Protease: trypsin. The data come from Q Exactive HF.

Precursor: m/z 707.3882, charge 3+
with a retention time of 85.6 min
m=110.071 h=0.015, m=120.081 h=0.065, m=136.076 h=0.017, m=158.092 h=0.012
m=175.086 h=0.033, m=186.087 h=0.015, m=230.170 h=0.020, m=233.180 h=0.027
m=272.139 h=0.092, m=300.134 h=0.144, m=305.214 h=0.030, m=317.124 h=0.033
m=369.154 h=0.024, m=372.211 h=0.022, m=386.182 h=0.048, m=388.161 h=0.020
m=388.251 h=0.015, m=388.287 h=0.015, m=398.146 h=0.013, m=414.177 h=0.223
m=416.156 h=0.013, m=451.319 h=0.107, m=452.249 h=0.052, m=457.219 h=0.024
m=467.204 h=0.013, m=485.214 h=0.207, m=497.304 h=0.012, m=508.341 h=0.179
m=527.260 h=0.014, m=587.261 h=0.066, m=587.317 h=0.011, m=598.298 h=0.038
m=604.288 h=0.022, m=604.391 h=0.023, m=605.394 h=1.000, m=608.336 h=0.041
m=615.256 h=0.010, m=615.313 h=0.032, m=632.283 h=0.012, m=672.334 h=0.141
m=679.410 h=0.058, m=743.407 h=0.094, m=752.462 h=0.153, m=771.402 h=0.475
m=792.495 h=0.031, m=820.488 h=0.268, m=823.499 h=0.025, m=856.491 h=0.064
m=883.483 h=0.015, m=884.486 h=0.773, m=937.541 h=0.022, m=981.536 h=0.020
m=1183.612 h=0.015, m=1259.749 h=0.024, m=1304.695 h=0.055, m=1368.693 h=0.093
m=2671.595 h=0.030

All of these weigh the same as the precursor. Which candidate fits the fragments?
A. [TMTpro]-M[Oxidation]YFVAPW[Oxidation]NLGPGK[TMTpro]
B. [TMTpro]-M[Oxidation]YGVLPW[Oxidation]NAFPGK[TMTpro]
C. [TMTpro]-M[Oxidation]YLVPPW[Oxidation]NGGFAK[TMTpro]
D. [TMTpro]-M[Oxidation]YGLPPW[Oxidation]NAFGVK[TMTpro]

B
Per candidate, the matched b and y ions number 6 for A, 14 for B, 3 for C and 4 for D.

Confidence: fairly confident
Ion assignments: y1 = 451.319, y2 = 508.341, y3 = 605.394, y4 = 752.462, y5 = 823.499, y6 = 937.541, b1 = 452.249, b2 = 615.313, b3 = 672.334, b4 = 771.402, b5 = 884.486, b6 = 981.536, b7 = 1183.612, b9 = 1368.693, b3-CH4SO = 608.336, b5-CH4SO = 820.488, b9-CH4SO = 1304.695, a2 = 587.317, a4 = 743.407, a5 = 856.491, internal NA-CO = 158.092, internal NA = 186.087, internal PW[Oxidation]-CO = 272.139, internal PW[Oxidation] = 300.134, internal W[Oxidation]N = 317.124, internal W[Oxidation]NA = 388.161, internal PW[Oxidation]N = 414.177, internal PW[Oxidation]NA = 485.214, internal LPW[Oxidation]N = 527.260, internal PW[Oxidation]NAF = 632.283, immonium F = 120.081, immonium Y = 136.076, intact tag = 305.214